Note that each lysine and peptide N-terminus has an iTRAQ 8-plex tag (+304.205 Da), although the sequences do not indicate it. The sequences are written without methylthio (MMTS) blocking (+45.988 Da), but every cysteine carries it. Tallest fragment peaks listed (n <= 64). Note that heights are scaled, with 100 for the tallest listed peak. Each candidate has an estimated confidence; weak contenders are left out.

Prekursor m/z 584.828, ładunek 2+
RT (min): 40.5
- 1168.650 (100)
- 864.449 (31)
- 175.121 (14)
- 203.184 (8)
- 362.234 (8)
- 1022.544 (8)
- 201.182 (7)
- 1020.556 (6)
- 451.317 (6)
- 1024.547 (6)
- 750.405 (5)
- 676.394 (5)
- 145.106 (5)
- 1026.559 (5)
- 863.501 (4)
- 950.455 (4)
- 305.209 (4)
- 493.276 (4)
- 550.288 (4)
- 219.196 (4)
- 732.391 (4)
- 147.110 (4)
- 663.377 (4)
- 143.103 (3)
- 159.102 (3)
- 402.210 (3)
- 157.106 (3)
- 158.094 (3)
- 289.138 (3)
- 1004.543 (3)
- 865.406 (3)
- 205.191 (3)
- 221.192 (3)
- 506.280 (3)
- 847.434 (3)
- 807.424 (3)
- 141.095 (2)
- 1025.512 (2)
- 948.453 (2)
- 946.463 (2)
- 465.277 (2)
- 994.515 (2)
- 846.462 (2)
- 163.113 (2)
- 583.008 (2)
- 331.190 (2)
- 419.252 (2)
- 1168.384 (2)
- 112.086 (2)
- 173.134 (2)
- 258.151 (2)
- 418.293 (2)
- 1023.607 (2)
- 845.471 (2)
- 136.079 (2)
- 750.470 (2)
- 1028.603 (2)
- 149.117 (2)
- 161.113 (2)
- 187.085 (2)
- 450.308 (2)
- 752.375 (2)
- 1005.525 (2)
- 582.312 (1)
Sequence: GMGLSLMR
Chance of being right: 99%
Calculated mass: 1167.6411 Da; Explained intensity: 50%; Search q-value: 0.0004; Protein match: Fatty acid synthase (FASN, P49327); Precursor neutral mass: 1167.641 Da; Residues whose order the peaks leave open: none
Annotated peaks: 1168.650 -> parent | 175.121 -> y1 | 362.234 -> b1 | 750.405 -> b5 | 676.394 -> y6 | 863.501 -> b6 | 493.276 -> b2 | 550.288 -> b3 | 732.391 -> b5-18 | 663.377 -> b4 | 402.210 -> y3-17 | 158.094 -> y1-17 | 289.138 -> y2-17 | 506.280 -> y4 | 807.424 -> y7 | 465.277 -> a2 | 112.086 -> imm. R-17 | 845.471 -> b6-18

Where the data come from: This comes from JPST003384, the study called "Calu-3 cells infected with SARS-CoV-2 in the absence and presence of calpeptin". Organism: Homo sapiens. Sample details: strain: Calu-3; material: cells. Proteolysis was carried out with trypsin. Mass spectrometer: TripleTOF 5600.